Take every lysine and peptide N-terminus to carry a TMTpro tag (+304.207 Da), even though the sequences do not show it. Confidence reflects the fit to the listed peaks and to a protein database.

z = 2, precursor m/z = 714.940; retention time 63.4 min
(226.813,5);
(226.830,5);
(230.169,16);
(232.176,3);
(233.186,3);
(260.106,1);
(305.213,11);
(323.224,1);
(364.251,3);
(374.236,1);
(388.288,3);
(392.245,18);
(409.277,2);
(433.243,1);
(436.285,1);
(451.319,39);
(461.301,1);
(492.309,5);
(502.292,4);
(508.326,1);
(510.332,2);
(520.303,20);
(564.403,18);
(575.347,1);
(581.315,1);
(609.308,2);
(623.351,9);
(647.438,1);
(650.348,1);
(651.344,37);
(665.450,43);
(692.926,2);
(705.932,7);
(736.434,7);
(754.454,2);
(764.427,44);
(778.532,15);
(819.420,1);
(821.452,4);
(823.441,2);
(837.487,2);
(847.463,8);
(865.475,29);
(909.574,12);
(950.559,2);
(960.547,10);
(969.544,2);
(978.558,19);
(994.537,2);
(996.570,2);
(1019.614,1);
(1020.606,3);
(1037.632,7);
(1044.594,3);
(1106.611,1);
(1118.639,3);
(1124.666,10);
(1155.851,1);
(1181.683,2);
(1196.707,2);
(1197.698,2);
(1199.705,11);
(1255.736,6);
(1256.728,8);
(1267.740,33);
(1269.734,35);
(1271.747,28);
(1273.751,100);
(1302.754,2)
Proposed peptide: SQMITLK
Posterior probability: 99%
PTMs: only the fixed ones
Monoisotopic mass: 1427.8667 Da
Matched intensity: 54%
Cleavages seen: 6 of 6
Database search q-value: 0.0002
Measured neutral mass: 1427.865 Da
Identified fragments: 451.319 [y1+] | 564.403 [y2+] | 665.450 [y3+] | 778.532 [y4+] | 909.574 [y5+] | 1037.632 [y6+] | 392.245 [b1+] | 520.303 [b2+] | 651.344 [b3+] | 764.427 [b4+] | 865.475 [b5+] | 978.558 [b6+] | 647.438 [y3-H2O+] | 1019.614 [y6-H2O+] | 1020.606 [y6-NH3+] | 502.292 [b2-H2O+] | 847.463 [b5-H2O+] | 960.547 [b6-H2O+] | 364.251 [a1+] | 492.309 [a2+] | 623.351 [a3+] | 736.434 [a4+] | 950.559 [a6+] | 705.932 [prec-H2O++] | 260.106 [int QM] | 305.213 [tag ion]

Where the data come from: enzyme=trypsin. These spectra were measured on Orbitrap Fusion Lumos.